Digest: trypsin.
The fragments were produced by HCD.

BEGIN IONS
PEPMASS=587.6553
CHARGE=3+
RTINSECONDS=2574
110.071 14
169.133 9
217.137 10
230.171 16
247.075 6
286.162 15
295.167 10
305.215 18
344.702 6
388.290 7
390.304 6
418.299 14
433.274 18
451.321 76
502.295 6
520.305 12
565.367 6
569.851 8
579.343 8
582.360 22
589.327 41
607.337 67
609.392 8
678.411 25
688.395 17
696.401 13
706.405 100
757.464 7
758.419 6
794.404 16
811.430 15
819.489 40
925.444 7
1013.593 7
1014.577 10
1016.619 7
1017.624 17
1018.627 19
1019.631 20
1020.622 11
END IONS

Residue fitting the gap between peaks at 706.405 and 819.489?
It works out to 113.084, which fits leucine or isoleucine (L/I) (residue mass 113.084).

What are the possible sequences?
1. [TMTpro]-QSSVLMDNMK[TMTpro]: firm, 99%

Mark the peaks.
{"706.405": "b4", "451.321": "y1", "607.337": "b3", "589.327": "b3-H2O", "819.489": "b5", "678.411": "a4", "582.360": "y2", "433.274": "b1", "305.215": "whole tag", "688.395": "b4-H2O", "794.404": "y4-NH3", "811.430": "y4", "696.401": "y3", "520.305": "b2", "579.343": "a3", "925.444": "y5-NH3", "502.295": "b2-H2O", "247.075": "int. MD"}

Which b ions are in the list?
b1, b2, b3, b4 and b5.

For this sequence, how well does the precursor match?
Using the theoretical m/z of 587.6559, one obtains an error of -1.0 ppm.

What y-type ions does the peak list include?
y1, y2, y3 and y4.

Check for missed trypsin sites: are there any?
Missed sites: 0.